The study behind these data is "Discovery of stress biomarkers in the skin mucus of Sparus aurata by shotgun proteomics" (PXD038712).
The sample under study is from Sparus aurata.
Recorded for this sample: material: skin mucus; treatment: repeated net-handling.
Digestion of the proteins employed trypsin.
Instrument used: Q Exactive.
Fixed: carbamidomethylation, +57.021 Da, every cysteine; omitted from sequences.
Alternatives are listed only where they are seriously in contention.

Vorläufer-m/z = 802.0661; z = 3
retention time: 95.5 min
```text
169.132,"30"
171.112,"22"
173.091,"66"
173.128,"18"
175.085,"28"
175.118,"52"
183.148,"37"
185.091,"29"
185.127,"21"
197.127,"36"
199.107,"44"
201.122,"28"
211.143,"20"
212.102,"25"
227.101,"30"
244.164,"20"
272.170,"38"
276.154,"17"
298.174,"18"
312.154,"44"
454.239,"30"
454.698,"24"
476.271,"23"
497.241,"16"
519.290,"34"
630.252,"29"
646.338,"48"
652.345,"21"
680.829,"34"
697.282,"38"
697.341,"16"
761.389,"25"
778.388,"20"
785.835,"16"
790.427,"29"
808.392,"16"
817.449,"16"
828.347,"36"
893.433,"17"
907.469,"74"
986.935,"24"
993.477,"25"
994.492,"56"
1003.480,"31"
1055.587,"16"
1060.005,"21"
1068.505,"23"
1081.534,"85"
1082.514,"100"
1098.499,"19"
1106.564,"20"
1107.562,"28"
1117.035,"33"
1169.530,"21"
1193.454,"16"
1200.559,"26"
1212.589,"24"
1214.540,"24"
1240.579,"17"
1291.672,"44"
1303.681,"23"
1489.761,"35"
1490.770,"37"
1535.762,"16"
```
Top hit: TALPVDCSAPTPLSSPLNGVHDR (prob. 0.90)
PTMs: only the fixed ones
Error: -3.7 ppm
Share of listed intensity explained: 34%
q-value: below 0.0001
From protein: Beta-galactosidase (GLB1, A0A671UKD2)
Location: 422-444
Measured neutral mass: 2403.176 Da
Fragment matches: 175.12 y1, 697.34 y6, 907.47 y8, 454.24 y8++, 994.49 y9, 1081.53 y10, 1291.67 y12, 646.34 y12++, 1489.76 y14, 1060.01 y20++, 173.09 b2, 298.17 internal PLS, 312.15 internal PVD, 630.25 internal PVDCSA, 1490.77 y14 isotope